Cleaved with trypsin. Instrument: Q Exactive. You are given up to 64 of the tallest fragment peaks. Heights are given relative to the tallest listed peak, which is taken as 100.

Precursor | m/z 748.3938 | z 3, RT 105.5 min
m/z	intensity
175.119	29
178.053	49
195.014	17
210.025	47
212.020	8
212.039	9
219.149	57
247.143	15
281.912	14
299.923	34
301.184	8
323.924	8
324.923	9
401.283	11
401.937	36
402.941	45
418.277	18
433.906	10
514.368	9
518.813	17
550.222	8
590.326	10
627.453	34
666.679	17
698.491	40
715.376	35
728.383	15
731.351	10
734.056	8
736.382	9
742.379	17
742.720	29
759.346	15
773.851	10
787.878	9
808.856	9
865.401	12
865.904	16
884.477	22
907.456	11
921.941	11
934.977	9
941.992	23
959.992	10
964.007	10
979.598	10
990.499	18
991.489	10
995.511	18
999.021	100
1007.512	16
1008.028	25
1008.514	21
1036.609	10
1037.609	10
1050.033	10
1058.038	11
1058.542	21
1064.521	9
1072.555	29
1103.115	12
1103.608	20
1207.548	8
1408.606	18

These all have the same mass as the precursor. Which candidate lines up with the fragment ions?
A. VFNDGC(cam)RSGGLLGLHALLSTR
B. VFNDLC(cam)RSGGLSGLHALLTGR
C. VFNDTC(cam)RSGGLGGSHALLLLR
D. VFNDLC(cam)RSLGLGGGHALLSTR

C, namely VFNDTC(cam)RSGGLGGSHALLLLR.

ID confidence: firm
Fragment matches: 175.119 y_1 | 219.149 a_2 | 247.143 b_2 | 401.283 y_3 | 418.277 y_7++ | 514.368 y_4 | 518.813 y_10++ | 627.453 y_5 | 698.491 y_6 | 742.379 precursor-H2O+++ | 742.720 precursor-NH3+++ | 808.856 b_16++ | 865.401 b_17++ | 865.904 b_17++ isotope | 884.477 y_17++ | 921.941 b_18++ | 941.992 y_18++ | 979.598 y_9 | 990.499 y_19-NH3++ | 999.021 y_19++ | 1036.609 y_10 | 1037.609 y_10 isotope | 1072.555 y_20++ | 1207.548 b_11 | 1408.606 b_14